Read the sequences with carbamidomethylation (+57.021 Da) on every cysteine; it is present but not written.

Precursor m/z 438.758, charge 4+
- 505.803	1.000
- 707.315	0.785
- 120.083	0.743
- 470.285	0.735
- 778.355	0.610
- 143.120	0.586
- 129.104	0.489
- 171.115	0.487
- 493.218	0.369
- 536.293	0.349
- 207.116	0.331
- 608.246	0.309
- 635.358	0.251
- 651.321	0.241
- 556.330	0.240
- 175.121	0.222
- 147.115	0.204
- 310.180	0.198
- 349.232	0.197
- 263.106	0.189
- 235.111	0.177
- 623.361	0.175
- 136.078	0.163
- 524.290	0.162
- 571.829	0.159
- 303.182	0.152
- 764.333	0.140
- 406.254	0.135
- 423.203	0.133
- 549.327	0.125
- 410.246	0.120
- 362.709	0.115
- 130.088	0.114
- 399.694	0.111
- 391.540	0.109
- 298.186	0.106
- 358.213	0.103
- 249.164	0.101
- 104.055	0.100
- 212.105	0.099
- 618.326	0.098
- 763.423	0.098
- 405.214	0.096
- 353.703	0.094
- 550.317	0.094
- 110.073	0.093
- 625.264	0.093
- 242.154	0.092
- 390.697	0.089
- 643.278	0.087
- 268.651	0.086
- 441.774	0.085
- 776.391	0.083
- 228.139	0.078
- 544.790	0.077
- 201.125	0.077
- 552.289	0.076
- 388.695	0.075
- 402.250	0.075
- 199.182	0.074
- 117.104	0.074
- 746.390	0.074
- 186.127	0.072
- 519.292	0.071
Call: EGLKNVTAGANPVGIRR (90%)
Modified residues: none; Calculated monoisotopic mass: 1750.9802 Da; Precursor neutral mass: 1751.003 Da
Peak labels:
y10^2	505.803
y9^2	470.285
y11^2	556.330
y1	175.121
y6^2	349.232
b6-H2O	623.361
b5-H2O	524.290
y7^2	406.254
b4-H2O	410.246
b7-H2O^2	362.709
y8^2	441.774

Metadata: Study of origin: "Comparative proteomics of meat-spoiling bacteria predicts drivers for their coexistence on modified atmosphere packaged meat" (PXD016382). Sample conditions: material: bacterial cells; medium: meat simulation medium; time: exponential growth phase. Proteolysis was carried out with trypsin. These are HCD spectra acquired on Q Exactive HF-X.